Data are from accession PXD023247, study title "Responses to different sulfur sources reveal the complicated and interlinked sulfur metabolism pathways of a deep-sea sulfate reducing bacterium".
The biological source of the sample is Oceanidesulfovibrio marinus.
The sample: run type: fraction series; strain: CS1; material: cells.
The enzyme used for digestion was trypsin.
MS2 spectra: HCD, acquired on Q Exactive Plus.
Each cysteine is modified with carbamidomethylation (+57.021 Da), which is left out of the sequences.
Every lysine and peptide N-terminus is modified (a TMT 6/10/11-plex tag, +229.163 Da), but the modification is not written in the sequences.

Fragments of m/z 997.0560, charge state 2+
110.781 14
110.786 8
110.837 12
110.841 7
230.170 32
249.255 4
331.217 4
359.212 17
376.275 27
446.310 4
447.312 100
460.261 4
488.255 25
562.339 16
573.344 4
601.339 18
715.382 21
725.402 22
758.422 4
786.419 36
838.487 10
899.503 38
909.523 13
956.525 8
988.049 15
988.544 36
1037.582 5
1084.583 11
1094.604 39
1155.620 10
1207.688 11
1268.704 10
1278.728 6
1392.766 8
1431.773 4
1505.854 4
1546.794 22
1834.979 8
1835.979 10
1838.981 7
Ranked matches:
#1 EELNAIGQAIYDAK (99%)
Modifications: only the fixed ones; Precursor mass error: +2.1 ppm; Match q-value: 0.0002; Residues the ladder does not order: none
Fragment annotation: {"whole tag": 230.170, "a1": 331.217, "b1": 359.212, "y1": 376.275, "y2": 447.312, "a2": 460.261, "b2": 488.255, "y3": 562.339, "a3": 573.344, "b3": 601.339, "b4": 715.382, "y4": 725.402, "a5": 758.422, "b5": 786.419, "y5": 838.487, "b6": 899.503, "y6": 909.523, "b7": 956.525, "prec-H2O++": 988.049, "prec-NH3++": 988.544, "y7": 1037.582, "b8": 1084.583, "y8": 1094.604, "b9": 1155.620, "y9": 1207.688, "b10": 1268.704, "y10": 1278.728, "y11": 1392.766, "b11": 1431.773, "y12": 1505.854, "b12": 1546.794}